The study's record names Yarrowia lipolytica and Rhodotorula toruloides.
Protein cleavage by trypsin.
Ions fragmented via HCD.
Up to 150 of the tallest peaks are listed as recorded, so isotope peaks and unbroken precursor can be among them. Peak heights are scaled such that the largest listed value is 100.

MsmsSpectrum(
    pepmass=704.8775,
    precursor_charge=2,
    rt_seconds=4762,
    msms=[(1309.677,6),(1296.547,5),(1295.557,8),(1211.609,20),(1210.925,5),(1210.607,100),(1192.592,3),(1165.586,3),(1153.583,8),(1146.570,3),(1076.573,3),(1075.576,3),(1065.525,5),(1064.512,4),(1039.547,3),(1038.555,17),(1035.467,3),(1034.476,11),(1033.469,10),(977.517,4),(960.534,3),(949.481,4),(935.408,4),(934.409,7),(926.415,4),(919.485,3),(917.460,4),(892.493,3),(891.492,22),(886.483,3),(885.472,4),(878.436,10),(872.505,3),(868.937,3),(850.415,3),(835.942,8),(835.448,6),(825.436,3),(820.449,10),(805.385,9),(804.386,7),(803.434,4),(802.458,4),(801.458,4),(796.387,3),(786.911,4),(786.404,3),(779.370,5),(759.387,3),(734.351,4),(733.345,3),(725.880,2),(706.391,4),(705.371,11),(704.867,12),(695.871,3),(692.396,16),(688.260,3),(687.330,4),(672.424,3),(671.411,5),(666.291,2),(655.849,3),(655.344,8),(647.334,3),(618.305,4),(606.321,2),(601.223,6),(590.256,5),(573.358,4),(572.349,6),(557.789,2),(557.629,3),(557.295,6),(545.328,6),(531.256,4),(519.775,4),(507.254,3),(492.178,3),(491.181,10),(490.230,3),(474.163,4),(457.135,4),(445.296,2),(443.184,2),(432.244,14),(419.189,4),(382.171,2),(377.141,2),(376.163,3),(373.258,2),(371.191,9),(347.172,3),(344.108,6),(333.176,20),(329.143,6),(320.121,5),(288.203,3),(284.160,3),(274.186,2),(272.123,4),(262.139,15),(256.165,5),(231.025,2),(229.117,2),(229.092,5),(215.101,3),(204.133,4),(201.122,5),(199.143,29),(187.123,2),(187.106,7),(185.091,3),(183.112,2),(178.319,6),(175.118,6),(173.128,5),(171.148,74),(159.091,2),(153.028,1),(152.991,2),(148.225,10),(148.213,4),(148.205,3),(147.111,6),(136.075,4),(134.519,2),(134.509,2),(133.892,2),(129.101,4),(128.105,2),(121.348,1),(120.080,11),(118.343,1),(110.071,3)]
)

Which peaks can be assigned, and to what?
y1 +K 147.111
y2 +N(+0.98) 262.139
y3 +A 333.176
y4 +V 432.244
y5 +L 545.328
y6 +F 692.396
y7 +Q 820.449
y8 +A 891.492
y9 +F 1038.555
y10 +D 1153.583
y11 +G 1210.607
y12 +V 1309.677
y12++ 655.344
b2 +VV 199.143
b3 +G 256.165
b4 +D 371.191
b10 1076.573
y1-H2O 129.101
y7-NH3 803.434
y11-H2O 1192.592
a2 171.148
p-H2O++ 695.871
VGD internal 272.123
GDF internal 320.121
FAQ internal 347.172
VGDF internal 419.189
imm. F 120.080
y12++ 13C 655.849
y8 13C 892.493
y11 13C 1211.609

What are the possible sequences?
VVGDFAQFLVAN(+0.98)K (prob. 0.99)

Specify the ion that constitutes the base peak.
The peak at m/z 1210.607 comes from y11, that is, the last 11 residues (GDFAQFLVANK), charge 1+.